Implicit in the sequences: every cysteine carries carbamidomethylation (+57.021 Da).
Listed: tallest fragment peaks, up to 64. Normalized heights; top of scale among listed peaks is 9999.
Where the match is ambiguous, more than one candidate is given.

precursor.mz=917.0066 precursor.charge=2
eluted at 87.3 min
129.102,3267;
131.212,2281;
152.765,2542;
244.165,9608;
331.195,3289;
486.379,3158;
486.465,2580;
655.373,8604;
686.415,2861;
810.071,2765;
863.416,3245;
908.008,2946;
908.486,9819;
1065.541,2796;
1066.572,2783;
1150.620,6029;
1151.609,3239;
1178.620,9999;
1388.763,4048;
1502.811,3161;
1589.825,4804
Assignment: YRVGANYLQLPINSPK (confidence 90%)
Modifications: none | Chemical formula: C84H133N23O23 | Monoisotopic mass: 1831.9945 Da | Precursor mass error: +2.3 ppm | Intensity explained: 66% | Bond coverage: 5 of 15 | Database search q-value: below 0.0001 | Source protein: Catalase (BATR1942_17275, A0ABM5M2Q5) | Position in protein: 377-392 | Observed mass: 1831.999 Da | Residues whose order the peaks leave open: Y1-Q9, P11-I12, P15-K16
Peak annotations: 244.17 is y2 | 331.20 is y3 | 655.37 is y6 | 1065.54 is b9 | 1178.62 is b10 | 1388.76 is b12 | 1502.81 is b13 | 1589.83 is b14 | 129.10 is y1-H2O | 908.01 is prec-H2O^2+ | 908.49 is prec-NH3^2+

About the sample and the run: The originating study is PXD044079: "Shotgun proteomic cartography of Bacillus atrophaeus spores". The sample derives from Bacillus atrophaeus ATCC 9372. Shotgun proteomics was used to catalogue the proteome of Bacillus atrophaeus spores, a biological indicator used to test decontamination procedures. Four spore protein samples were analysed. Sample details: strain: ATCC 9372; material: spores; extract: SDS-PAGE single band, trypsin digest. The enzyme used for digestion was trypsin. Instrument = Q Exactive HF.